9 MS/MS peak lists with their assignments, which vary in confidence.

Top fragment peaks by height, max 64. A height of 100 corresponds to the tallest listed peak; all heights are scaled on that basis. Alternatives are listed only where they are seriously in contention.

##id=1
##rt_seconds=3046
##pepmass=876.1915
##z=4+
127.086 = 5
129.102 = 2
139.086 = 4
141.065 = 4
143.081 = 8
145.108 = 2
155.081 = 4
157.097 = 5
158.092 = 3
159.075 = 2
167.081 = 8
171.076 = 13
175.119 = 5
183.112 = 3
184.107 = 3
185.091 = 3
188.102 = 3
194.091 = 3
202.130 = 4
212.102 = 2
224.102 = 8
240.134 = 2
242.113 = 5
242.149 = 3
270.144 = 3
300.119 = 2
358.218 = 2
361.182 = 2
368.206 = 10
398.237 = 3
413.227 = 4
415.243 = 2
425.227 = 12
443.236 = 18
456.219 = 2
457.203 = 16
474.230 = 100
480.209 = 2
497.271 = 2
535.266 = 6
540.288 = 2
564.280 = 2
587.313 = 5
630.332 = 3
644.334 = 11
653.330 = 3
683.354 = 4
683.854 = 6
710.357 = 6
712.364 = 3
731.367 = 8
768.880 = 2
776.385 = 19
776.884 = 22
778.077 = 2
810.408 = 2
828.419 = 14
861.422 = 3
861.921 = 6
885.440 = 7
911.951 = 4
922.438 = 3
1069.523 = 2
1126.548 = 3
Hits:
  (+144.10)-GPSGPP(+15.99)GPDGNK(+144.10)GEP(+15.99)GVVGAVGTAGPSGPSGLP(+15.99)GER (more likely than not)
Labelled peaks: y4 at 474.230, b14++ isotope at 776.884, b14++ at 776.385, b4 at 443.236, y4-NH3 at 457.203, y8 at 828.419, internal-P(+15.99)G at 171.076, b4-H2O at 425.227, y6 at 644.334, b3-H2O at 368.206, internal-P(+15.99)G-CO at 143.081, internal-PSG-H2O at 224.102, y7 at 731.367, internal-PS-H2O at 167.081, y9 at 885.440, y11++ at 535.266, b7 at 710.357, b12++ isotope at 683.854, b16++ isotope at 861.921, internal-GP-CO at 127.086, y5 at 587.313, y1 at 175.119, internal-GV at 157.097, internal-PSG at 242.113, internal-GT-H2O at 141.065, b1 at 202.130, internal-GP at 155.081, b12++ at 683.354, internal-PS at 185.091, y12 at 1126.548, b6 at 653.330, b16++ at 861.422, internal-P(+15.99)GV at 270.144, b9 at 922.438, y1-NH3 at 158.092, y11 at 1069.523, internal-P(+15.99)GVVGA at 497.271, internal-GEP(+15.99) at 300.119, whole tag at 145.108, y4-H2O at 456.219, internal-GV-CO at 129.102, y3 at 361.182, internal-PP(+15.99)GPD at 480.209, b5 at 540.288, y8-H2O at 810.408, a3 at 358.218, a4 at 415.243, internal-GT at 159.075

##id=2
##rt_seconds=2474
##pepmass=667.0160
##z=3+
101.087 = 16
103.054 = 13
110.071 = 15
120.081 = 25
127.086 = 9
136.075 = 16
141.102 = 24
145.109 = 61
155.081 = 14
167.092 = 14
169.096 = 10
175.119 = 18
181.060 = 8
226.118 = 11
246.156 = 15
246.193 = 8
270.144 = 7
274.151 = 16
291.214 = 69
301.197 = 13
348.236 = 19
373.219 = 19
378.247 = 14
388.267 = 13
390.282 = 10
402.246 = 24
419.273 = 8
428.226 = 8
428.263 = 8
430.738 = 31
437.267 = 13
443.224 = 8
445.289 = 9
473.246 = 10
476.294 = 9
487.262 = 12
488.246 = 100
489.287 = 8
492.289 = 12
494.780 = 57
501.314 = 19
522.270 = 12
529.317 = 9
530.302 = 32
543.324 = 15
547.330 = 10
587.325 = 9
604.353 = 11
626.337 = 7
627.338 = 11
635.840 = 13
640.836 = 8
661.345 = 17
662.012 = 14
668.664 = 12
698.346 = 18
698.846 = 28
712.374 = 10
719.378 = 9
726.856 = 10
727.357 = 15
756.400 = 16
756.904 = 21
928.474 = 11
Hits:
  (+144.10)-EVDLK(+144.10)DYED(+57.02)QQK(+144.10) (more likely than not)
Labelled peaks: b3 at 488.246, y1 at 291.214, whole tag at 145.109, b6++ at 494.780, y3-NH3 at 530.302, y2-NH3 at 402.246, y9++ isotope at 756.904, b2 at 373.219, internal-DLK(+144.10) at 501.314, precursor-NH3+++ at 661.345, Imm-Y at 136.075, y9++ at 756.400, b1 at 274.151, b9++ isotope at 727.357, a1 at 246.156, b5++ at 437.267, y3 at 547.330, b9++ at 726.856, y4 at 719.378, y3-H2O at 529.317, b5-H2O++ at 428.263, b8++ at 640.836, y2 at 419.273

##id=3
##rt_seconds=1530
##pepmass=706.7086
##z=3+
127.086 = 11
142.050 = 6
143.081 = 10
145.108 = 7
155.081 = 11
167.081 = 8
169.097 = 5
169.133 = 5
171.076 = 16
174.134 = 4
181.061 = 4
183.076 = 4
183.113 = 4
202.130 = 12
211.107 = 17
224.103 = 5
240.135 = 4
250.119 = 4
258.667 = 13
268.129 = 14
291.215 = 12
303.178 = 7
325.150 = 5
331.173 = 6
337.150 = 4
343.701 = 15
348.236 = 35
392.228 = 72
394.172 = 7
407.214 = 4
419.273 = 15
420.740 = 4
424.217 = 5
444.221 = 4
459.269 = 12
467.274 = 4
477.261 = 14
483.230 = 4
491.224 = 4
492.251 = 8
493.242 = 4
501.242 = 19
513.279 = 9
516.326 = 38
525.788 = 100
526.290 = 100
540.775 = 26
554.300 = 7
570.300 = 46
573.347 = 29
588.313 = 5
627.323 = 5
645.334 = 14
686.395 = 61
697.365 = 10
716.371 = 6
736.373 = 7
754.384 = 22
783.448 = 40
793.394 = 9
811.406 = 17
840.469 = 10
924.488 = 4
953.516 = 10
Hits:
  (+144.10)-TGPP(+15.99)GPSGISGPP(+15.99)GPP(+15.99)GPAGK(+144.10) (more likely than not)
Labelled peaks: y10++ at 525.788, y10++ isotope at 526.290, y7++ at 392.228, y6 at 686.395, b5 at 570.300, y7 at 783.448, y4 at 516.326, y2 at 348.236, y5 at 573.347, b7 at 754.384, b8 at 811.406, internal-PP(+15.99) at 211.107, internal-P(+15.99)G at 171.076, y6++ at 343.701, y3 at 419.273, y9++ at 477.261, internal-GPP(+15.99) at 268.129, y4++ at 258.667, y1 at 291.215, internal-GP at 155.081, internal-GP-CO at 127.086, y8 at 840.469, internal-P(+15.99)G-CO at 143.081, y9 at 953.516, b8-H2O at 793.394, b4 at 513.279, y11++ at 554.300, b2 at 303.178, b7-H2O at 736.373, whole tag at 145.108, internal-GPP(+15.99)G at 325.150, internal-PA at 169.097, internal-PP(+15.99)GPAG at 493.242, internal-PP(+15.99)-CO at 183.113, b9 at 924.488, y8++ at 420.740

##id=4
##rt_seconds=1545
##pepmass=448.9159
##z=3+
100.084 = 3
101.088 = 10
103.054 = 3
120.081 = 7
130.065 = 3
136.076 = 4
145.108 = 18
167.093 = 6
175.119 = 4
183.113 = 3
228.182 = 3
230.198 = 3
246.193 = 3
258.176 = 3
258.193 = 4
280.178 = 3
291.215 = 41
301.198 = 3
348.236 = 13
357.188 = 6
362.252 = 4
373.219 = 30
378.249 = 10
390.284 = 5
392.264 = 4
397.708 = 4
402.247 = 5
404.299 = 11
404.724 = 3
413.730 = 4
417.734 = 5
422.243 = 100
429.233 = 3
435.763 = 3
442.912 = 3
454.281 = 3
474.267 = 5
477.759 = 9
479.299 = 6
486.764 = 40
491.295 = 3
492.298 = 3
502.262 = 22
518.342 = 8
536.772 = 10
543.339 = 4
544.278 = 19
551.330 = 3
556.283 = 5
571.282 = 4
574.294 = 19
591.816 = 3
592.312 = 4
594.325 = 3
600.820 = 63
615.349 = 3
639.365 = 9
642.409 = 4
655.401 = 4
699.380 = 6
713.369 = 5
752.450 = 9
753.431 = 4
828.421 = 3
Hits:
  (+144.10)-LDELRD(-18.01)EGK(+144.10) (about even)
  (+144.10)-LDELRDE(-18.01)GK(+144.10) (less likely)
Localization is not certain.
Labelled peaks (best match): y6++ at 422.243, y1 at 291.215, y7++ at 486.764, b2 at 373.219, b3 at 502.262, y8++ at 544.278, y4 at 574.294, whole tag at 145.108, y2 at 348.236, y7-H2O++ at 477.759, y5-NH3++ at 357.188, a3 at 474.267, y5-NH3 at 713.369, y4-H2O at 556.283, b1 at 258.193, y6-NH3++ at 413.730, b5-H2O at 753.431, a1 at 230.198, b4 at 615.349, precursor-H2O+++ at 442.912

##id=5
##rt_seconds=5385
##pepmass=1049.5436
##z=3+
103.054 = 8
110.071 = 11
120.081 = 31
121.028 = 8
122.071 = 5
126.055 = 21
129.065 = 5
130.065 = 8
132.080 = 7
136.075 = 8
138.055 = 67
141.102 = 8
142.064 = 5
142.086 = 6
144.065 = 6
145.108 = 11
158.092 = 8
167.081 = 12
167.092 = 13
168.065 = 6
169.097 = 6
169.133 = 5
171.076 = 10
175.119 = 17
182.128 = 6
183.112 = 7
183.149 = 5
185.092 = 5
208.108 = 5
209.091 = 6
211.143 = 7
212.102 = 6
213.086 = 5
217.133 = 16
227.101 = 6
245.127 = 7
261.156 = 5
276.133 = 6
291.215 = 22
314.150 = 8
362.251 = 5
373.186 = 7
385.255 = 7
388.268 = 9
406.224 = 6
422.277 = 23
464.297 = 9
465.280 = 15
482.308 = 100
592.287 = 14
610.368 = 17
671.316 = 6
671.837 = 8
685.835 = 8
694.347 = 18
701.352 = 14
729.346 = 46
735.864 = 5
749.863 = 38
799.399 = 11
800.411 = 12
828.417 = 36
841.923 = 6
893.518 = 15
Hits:
  (+144.10)-FGGE(+57.02)HVPNSPFQVTALAGDQPSVQPPLR (less likely)
Labelled peaks: y4 at 482.308, b5 at 729.346, b12++ at 749.863, b6 at 828.417, Imm-F at 120.081, y1 at 175.119, y5 at 610.368, internal-PF-CO at 217.133, y4-NH3 at 465.280, y8 at 893.518, b4 at 592.287, a5 at 701.352, internal-SP-H2O at 167.081, Imm-H at 110.071, whole tag at 145.108, b13++ at 799.399, y4-H2O at 464.297, y1-NH3 at 158.092, b11++ at 685.835, y3 at 385.255, internal-PL at 211.143, internal-PFQ at 373.186, internal-PF at 245.127, internal-FQ at 276.133, b3 at 406.224, internal-PN at 212.102, internal-PNSPFQ at 671.316, internal-SP at 185.092, internal-AG at 129.065, internal-PL-CO at 183.149

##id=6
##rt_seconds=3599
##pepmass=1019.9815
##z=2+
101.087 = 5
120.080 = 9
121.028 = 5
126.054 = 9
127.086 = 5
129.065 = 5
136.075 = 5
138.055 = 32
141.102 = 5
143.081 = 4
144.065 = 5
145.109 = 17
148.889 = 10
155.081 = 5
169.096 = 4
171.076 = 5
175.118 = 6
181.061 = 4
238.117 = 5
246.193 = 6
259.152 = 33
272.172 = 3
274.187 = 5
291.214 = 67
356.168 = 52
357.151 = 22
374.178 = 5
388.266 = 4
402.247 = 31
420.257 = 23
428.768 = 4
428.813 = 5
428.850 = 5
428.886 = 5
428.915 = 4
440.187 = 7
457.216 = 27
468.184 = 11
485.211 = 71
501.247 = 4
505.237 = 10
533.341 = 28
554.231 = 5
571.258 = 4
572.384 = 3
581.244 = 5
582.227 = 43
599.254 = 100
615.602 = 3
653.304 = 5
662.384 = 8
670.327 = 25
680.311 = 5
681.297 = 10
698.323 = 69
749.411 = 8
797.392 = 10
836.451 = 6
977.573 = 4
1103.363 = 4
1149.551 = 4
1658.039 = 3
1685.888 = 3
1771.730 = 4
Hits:
  (+144.10)-DNE(-18.01)NVVNEYSSELEK(+144.10) (about even)
  (+144.10)-D(-18.01)NENVVNEYSSELEK(+144.10) (less likely)
Localization is not certain.
Labelled peaks (best match): b4 at 599.254, b3 at 485.211, b5 at 698.323, y1 at 291.214, b2-H2O at 356.168, b4-NH3 at 582.227, y2-H2O at 402.247, y3 at 533.341, a3 at 457.216, a5 at 670.327, y2 at 420.257, b2-NH3 at 357.151, whole tag at 145.109, b3-NH3 at 468.184, b6 at 797.392, b5-NH3 at 681.297, y4 at 662.384, y5 at 749.411, y6 at 836.451, Imm-Y at 136.075, b4-H2O at 581.244, b5-H2O at 680.311, b2 at 374.178, y1-NH3 at 274.187, a4 at 571.258

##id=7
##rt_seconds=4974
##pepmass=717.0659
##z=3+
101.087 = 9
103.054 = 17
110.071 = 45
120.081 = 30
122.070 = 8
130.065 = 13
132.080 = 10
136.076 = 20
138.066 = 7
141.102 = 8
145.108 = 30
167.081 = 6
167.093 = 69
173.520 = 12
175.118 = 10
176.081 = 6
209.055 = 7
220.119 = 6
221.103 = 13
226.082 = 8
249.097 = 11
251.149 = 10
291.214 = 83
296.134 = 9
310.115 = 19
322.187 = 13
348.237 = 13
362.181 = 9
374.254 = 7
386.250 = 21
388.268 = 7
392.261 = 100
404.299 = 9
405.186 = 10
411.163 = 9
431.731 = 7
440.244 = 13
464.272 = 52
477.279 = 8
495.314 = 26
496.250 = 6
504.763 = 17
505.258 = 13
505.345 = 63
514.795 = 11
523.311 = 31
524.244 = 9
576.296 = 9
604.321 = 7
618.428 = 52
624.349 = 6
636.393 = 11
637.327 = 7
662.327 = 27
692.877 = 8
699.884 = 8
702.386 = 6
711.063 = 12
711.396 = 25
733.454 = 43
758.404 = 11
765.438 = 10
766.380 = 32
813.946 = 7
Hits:
  (+144.10)-LQHLENELTH(+57.02)DIITK(+144.10) (more likely than not)
Labelled peaks: y2 at 392.261, y1 at 291.214, y3 at 505.345, y6++ at 464.272, y4 at 618.428, Imm-H at 110.071, y5 at 733.454, b11++ at 766.380, b3 at 523.311, whole tag at 145.108, a3 at 495.314, precursor-NH3+++ at 711.396, b2 at 386.250, internal-H(+57.02)D at 310.115, b7++ at 504.763, b6++ at 440.244, precursor-H2O+++ at 711.063, b4 at 636.393, y7++ at 514.795, b5 at 765.438, internal-HL at 251.149, internal-TH(+57.02) at 296.134, internal-TH(+57.02)D at 411.163, internal-LTH(+57.02)D at 524.244, y10++ at 692.877, b6-NH3++ at 431.731, y12++ at 813.946, y2-H2O at 374.254, b7-NH3++ at 496.250

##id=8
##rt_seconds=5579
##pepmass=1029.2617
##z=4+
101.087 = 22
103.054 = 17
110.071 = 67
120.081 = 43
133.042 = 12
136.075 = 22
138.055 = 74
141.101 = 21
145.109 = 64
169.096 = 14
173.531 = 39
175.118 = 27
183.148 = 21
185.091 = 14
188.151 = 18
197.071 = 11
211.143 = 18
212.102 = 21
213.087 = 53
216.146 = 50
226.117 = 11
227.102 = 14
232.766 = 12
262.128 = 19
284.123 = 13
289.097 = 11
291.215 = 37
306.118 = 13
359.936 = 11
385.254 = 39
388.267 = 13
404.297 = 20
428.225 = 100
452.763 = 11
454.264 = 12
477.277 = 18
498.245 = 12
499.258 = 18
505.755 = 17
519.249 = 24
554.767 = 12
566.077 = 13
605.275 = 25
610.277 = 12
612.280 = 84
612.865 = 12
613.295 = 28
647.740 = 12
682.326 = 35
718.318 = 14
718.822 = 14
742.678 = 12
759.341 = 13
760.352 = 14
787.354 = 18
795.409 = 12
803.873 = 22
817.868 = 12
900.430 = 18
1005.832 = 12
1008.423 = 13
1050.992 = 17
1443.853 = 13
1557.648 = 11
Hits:
  (+144.10)-APDAGGC(+71.04)LHADPDLGVLC(+57.02)PTGC(+57.02)QLQEALLQQERPIR (about even)
Labelled peaks: b3 at 428.225, b11++ at 612.280, Imm-H at 110.071, whole tag at 145.109, b1 at 216.146, y3 at 385.254, b6 at 613.295, y1 at 175.118, b9++ at 519.249, b4 at 499.258, a1 at 188.151, b7 at 787.354, b8 at 900.430, b13++ isotope at 718.822, b13++ at 718.318, internal-PDA at 284.123, b10++ at 554.767, Imm-C(cam) at 133.042, internal-GGC(+71.04) at 289.097

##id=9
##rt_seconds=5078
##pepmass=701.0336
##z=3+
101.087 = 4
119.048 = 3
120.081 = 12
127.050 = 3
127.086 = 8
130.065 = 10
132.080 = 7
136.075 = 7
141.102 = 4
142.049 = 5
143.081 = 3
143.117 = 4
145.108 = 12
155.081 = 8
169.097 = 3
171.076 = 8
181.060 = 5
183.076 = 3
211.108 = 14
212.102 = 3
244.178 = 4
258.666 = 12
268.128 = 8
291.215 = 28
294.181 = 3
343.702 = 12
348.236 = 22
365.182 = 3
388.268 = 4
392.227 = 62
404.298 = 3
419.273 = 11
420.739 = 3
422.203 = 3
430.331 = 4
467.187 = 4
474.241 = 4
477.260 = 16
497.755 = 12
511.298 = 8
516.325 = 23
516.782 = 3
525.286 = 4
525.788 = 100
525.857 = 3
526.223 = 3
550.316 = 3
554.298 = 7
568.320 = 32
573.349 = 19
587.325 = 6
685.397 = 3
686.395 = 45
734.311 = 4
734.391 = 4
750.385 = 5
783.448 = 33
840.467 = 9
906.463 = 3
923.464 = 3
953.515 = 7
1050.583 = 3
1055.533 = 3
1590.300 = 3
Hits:
  (+144.10)-VGPP(+15.99)GPSGNAGPP(+15.99)GPP(+15.99)GPAGK(+144.10) (more likely than not)
Labelled peaks: y10++ at 525.788, y7++ at 392.227, y6 at 686.395, y7 at 783.448, b5 at 568.320, y1 at 291.215, y4 at 516.325, y2 at 348.236, y5 at 573.349, y9++ at 477.260, internal-PP(+15.99) at 211.108, y6++ at 343.702, whole tag at 145.108, y4++ at 258.666, y3 at 419.273, y8 at 840.467, b4 at 511.298, internal-P(+15.99)G at 171.076, internal-GP-CO at 127.086, internal-GPP(+15.99) at 268.128, internal-GP at 155.081, y11++ at 554.298, y9 at 953.515, b7-H2O at 734.391, internal-PA-CO at 141.102, b1 at 244.178, internal-P(+15.99)GPSGN at 526.223, internal-PP(+15.99)GP at 365.182, internal-P(+15.99)G-CO at 143.081, b9 at 923.464, y8++ at 420.739, internal-PA at 169.097

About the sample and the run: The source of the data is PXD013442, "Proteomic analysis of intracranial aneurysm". Source species: Homo sapiens. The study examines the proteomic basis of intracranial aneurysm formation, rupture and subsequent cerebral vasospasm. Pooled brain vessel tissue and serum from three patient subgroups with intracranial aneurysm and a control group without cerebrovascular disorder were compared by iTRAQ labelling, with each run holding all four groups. Conditions of this sample: material: brain vessel tissue; groups in itraq mix: control and three intracranial aneurysm subgroups (pooled). The peptides result from digestion with trypsin. For these measurements the instrument was LTQ Orbitrap and fragmentation was done by HCD.